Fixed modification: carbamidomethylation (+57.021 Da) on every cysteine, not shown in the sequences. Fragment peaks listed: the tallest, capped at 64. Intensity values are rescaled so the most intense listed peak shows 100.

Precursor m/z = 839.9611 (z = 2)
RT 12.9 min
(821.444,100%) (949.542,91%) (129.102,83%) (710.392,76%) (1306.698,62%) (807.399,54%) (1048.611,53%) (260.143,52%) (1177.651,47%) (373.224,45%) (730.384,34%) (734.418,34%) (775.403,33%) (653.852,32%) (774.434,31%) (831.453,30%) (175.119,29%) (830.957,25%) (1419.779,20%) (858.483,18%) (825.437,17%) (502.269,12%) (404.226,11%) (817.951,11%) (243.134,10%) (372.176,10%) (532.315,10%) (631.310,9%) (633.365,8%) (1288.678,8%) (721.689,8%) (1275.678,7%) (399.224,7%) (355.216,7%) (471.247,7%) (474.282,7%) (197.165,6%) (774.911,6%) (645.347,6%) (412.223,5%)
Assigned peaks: 175.119: y(1) +R, 404.226: y(3) +TQ, 532.315: y(4) +K, 633.365: y(5) +T, 734.418: y(6) +T, 821.444: y(7) +S, 949.542: y(8) +K, 1048.611: y(9) +V, 1177.651: y(10) +E, 1306.698: y(11) +E, 653.852: y(11)^2+, 1419.779: y(12) +I, 710.392: y(12)^2+, 774.434: y(13)^2+ +K, 260.143: b(2) +MK, 373.224: b(3) +I, 502.269: b(4) +E, 631.310: b(5) +E, 730.384: b(6) +V, 858.483: b(7) +K, 1275.678: b(11), 1288.678: y(11)-18, 645.347: y(11)-17^2+, 355.216: b(3)-18, 830.957: precursor-18^2+, 831.453: precursor-17^2+, 243.134: int(IE), 372.176: int(IEE), 471.247: int(IEEV)
Shortlist:
* MKIEEVKSTTKTQR | 0.99
Elemental formula: C70H127N21O24S
Intensity explained: 79%
Source protein: RuvB-like 1 (RUVBL1, Q9Y265)
Location: 1-14
Neutral mass: 1677.908 Da
Order not fixed by the main ion series: T12-Q13

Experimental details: The material is from Homo sapiens. Enzyme used for proteolysis: trypsin. The peptide ions were fragmented by HCD.